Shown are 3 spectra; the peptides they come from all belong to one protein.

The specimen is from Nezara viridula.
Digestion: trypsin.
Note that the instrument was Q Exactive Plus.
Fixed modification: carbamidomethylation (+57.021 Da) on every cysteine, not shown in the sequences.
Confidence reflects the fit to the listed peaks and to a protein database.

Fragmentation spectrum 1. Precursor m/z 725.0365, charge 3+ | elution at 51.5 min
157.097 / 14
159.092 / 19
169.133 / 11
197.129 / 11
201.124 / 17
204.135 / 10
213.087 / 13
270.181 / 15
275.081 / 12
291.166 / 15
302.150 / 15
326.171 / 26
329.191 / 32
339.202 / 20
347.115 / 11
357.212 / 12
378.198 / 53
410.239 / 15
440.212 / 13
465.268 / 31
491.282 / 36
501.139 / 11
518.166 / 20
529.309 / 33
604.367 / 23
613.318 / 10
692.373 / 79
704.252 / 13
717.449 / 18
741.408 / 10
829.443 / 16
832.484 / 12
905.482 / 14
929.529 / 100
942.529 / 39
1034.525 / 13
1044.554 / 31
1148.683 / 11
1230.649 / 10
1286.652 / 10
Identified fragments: 204.135 = y2 | 291.166 = y3 | 378.198 = y4 | 491.282 = y5 | 604.367 = y6 | 717.449 = y7 | 832.484 = y8 | 929.529 = y9 | 465.268 = y9 2+ | 1044.554 = y10 | 1286.652 = y12 | 157.097 = b2 | 270.181 = b3 | 357.212 = b4 | 339.202 = b4-H2O | 201.124 = int. LS | 213.087 = int. DP | 275.081 = int. CN | 326.171 = int. PDL | 347.115 = int. WC | 518.166 = int. CNQD | 159.092 = imm(W)
Interpretation: GVLSLAWCNQDPDLLISSGK
How sure: confident
Further peaks fit a co-eluting peptide: DLDKPFLLPVENVYSIPGR, 3+, precursor 724.73. Ions: 329.191 = y3 | 529.309 = y5 | 692.373 = y6 | 829.443 = b7 | 905.482 = y8 | 942.529 = b8 | 1034.525 = y9 | 1230.649 = y11

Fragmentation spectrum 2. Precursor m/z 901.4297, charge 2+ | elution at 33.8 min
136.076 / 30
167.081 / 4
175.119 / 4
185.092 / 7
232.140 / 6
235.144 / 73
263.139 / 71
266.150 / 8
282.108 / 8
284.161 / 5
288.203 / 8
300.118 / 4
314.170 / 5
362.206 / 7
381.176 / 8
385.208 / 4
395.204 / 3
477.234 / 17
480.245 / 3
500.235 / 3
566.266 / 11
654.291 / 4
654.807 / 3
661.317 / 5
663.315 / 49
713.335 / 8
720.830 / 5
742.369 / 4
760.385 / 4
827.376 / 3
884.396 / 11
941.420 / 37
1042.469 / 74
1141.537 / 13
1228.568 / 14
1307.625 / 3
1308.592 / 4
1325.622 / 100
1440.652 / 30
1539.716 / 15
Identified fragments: 175.119 = y1 | 232.140 = y2 | 395.204 = y3 | 566.266 = y5 | 713.335 = y6 | 827.376 = y7 | 884.396 = y8 | 941.420 = y9 | 1042.469 = y10 | 1141.537 = y11 | 1228.568 = y12 | 1325.622 = y13 | 663.315 = y13 2+ | 1440.652 = y14 | 720.830 = y14 2+ | 1539.716 = y15 | 263.139 = b2 | 362.206 = b3 | 477.234 = b4 | 661.317 = b6 | 760.385 = b7 | 1308.592 = y13-NH3 | 654.807 = y13-NH3 2+ | 742.369 = b7-H2O | 235.144 = a2 | 167.081 = int. PS-H2O | 185.092 = int. PS | 266.150 = int. PSV-H2O | 282.108 = int. DPS-H2O | 284.161 = int. PSV | 300.118 = int. DPS | 314.170 = int. VVD | 385.208 = int. PSVT | 136.076 = imm(Y)
Interpretation: YVVDPSVTGGNFGNYGR
How sure: confident

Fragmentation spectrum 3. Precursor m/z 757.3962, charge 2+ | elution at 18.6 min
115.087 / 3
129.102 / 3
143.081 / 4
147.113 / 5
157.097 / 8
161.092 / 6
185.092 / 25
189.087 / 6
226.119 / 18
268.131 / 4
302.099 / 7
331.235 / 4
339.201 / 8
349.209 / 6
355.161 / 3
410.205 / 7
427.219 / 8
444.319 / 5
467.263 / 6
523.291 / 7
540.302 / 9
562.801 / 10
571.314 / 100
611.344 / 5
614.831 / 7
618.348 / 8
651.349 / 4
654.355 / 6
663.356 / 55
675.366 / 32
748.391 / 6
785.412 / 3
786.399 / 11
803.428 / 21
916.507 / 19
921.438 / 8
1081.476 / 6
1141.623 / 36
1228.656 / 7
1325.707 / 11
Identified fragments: 147.113 = y1 | 349.209 = y3 | 618.348 = y6 | 675.366 = y7 | 803.428 = y8 | 916.507 = y9 | 1141.623 = y11 | 571.314 = y11 2+ | 1228.656 = y12 | 614.831 = y12 2+ | 1325.707 = y13 | 663.356 = y13 2+ | 189.087 = b2 | 129.102 = y1-H2O | 785.412 = y8-H2O | 786.399 = y8-NH3 | 562.801 = y11-NH3 2+ | 654.355 = y13-H2O 2+ | 268.131 = b3-H2O | 355.161 = b4-H2O | 161.092 = a2 | 748.391 = parent-H2O 2+ | 157.097 = int. PS-CO | 185.092 = int. PS | 226.119 = int. PQ | 339.201 = int. PQI | 410.205 = int. PSPQ | 467.263 = int. PQIQ | 523.291 = int. PSPQI | 651.349 = int. PSPQIQ
Interpretation: STPSPQIQGPATTTK
How sure: confident

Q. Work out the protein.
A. Protein transport protein Sec31A (NEZAVI_LOCUS9602, A0A9P0HEH4).

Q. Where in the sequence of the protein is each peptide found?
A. GVLSLAWCNQDPDLLISSGK (253-272), STPSPQIQGPATTTK (829-843), YVVDPSVTGGNFGNYGR (845-861).

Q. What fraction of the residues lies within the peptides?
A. Of 1300 residues, they cover 52 (4%).